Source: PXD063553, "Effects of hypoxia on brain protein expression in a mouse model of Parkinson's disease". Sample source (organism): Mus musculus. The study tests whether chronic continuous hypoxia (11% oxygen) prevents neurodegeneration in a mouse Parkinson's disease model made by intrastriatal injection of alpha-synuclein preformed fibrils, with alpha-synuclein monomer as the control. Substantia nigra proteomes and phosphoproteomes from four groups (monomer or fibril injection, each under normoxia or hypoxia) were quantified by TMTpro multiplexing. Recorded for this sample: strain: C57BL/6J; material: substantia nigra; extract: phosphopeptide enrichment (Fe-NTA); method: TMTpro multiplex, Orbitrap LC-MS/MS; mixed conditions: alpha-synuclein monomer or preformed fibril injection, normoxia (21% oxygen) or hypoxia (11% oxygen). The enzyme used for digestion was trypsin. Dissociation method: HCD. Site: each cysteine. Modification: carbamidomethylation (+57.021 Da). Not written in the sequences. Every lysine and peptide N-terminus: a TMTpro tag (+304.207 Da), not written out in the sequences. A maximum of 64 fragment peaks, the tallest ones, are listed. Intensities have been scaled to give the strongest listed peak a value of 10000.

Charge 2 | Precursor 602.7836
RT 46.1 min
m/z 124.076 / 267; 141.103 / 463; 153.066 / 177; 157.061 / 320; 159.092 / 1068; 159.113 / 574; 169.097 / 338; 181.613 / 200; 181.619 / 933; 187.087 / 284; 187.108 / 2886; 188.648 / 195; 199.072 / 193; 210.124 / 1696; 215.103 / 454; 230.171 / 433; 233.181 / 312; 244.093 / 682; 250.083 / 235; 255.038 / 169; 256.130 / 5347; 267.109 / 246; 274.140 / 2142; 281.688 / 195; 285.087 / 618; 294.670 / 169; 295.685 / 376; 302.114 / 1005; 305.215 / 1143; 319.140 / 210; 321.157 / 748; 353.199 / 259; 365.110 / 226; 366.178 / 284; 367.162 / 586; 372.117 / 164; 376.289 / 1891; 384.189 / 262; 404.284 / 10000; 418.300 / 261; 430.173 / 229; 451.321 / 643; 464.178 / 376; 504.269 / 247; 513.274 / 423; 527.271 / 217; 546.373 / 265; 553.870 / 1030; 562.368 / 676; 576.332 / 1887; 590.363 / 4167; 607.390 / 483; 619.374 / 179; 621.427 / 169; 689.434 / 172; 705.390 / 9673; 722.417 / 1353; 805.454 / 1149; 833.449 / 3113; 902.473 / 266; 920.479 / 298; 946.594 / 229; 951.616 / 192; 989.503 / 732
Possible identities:
#1 VWDQSS(+79.97)V: 98%
Theoretical neutral mass: 1203.5498 Da
Intensity explained: 64%
Cleavages seen: 5 of 6
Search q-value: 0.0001
Source protein: Citron Rho-interacting kinase (Cit, P49025)
Protein positions: 2049-2055
Neutral mass: 1203.553 Da
Peak annotations:
m/z 124.076 / 267 [?]; 141.103 / 463 [?]; 153.066 / 177 [?]; 157.061 / 320 [?]; 159.092 / 1068 [imm W]; 159.113 / 574 [?]; 169.097 / 338 [?]; 181.613 / 200 [?]; 181.619 / 933 [?]; 187.087 / 284 [?]; 187.108 / 2886 [y2-H3PO4]; 188.648 / 195 [?]; 199.072 / 193 [?]; 210.124 / 1696 [?]; 215.103 / 454 [?]; 230.171 / 433 [?]; 233.181 / 312 [?]; 244.093 / 682 [int. DQ]; 250.083 / 235 [?]; 255.038 / 169 [int. SS(+79.97)]; 256.130 / 5347 [?]; 267.109 / 246 [?]; 274.140 / 2142 [y3-H3PO4]; 281.688 / 195 [?]; 285.087 / 618 [y2]; 294.670 / 169 [?]; 295.685 / 376 [?]; 302.114 / 1005 [int. WD]; 305.215 / 1143 [whole tag]; 319.140 / 210 [?]; 321.157 / 748 [?]; 353.199 / 259 [?]; 365.110 / 226 [?]; 366.178 / 284 [?]; 367.162 / 586 [?]; 372.117 / 164 [y3]; 376.289 / 1891 [a1]; 384.189 / 262 [?]; 404.284 / 10000 [b1]; 418.300 / 261 [?]; 430.173 / 229 [int. WDQ]; 451.321 / 643 [?]; 464.178 / 376 [?]; 504.269 / 247 [?]; 513.274 / 423 [?]; 527.271 / 217 [?]; 546.373 / 265 [?]; 553.870 / 1030 [?]; 562.368 / 676 [a2]; 576.332 / 1887 [?]; 590.363 / 4167 [b2]; 607.390 / 483 [?]; 619.374 / 179 [?]; 621.427 / 169 [?]; 689.434 / 172 [?]; 705.390 / 9673 [b3]; 722.417 / 1353 [?]; 805.454 / 1149 [a4]; 833.449 / 3113 [b4]; 902.473 / 266 [b5-H2O]; 920.479 / 298 [b5]; 946.594 / 229 [?]; 951.616 / 192 [?]; 989.503 / 732 [b6-H3PO4]